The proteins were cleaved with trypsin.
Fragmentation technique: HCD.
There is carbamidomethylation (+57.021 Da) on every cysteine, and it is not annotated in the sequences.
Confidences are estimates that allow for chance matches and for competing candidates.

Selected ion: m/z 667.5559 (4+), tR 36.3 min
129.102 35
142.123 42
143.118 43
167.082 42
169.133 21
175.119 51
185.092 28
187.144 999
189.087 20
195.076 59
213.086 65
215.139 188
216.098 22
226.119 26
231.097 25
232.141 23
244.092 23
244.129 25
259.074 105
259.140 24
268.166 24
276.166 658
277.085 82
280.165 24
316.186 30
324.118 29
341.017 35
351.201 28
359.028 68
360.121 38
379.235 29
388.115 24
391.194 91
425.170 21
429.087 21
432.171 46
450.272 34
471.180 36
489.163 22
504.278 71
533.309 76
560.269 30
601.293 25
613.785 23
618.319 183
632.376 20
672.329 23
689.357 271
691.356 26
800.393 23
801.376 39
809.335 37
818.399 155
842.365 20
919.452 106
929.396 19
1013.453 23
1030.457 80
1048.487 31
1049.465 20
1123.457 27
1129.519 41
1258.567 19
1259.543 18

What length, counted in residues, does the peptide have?
24 amino acid residues.

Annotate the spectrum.
* 175.119 = y1 +R
* 276.166 = y2 +T
* 391.194 = y3 +D
* 504.278 = y4 +L
* 618.319 = y5 +N
* 689.357 = y6 +A
* 818.399 = y7 +E
* 919.452 = y8 +T
* 1048.487 = y9 +E
* 215.139 = b2 +TI
* 316.186 = b3 +T
* 672.329 = b13++
* 259.140 = y2-NH3
* 244.129 = y4-NH3++
* 601.293 = y5-NH3
* 800.393 = y7-H2O
* 801.376 = y7-NH3
* 613.785 = b12-H2O++
* 187.144 = a2
* 167.082 = int. PS-H2O
* 185.092 = int. PS
* 189.087 = int. TS
* 213.086 = int. ET-H2O
* 216.098 = int. SQ
* 231.097 = int. ET
* 244.092 = int. QD
* 259.074 = int. EM[Oxidation]-H2O
* 277.085 = int. EM[Oxidation]
* 432.171 = int. TSQD
* 471.180 = int. PSGND

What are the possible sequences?
TITSQDKPSGNDVEM[Oxidation]ETEANLDTR 99%

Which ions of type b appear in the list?
b2, b3 and b13.

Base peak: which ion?
What appears at m/z 187.144 is a2, namely the first 2 residues (TI), charge 1+, minus CO.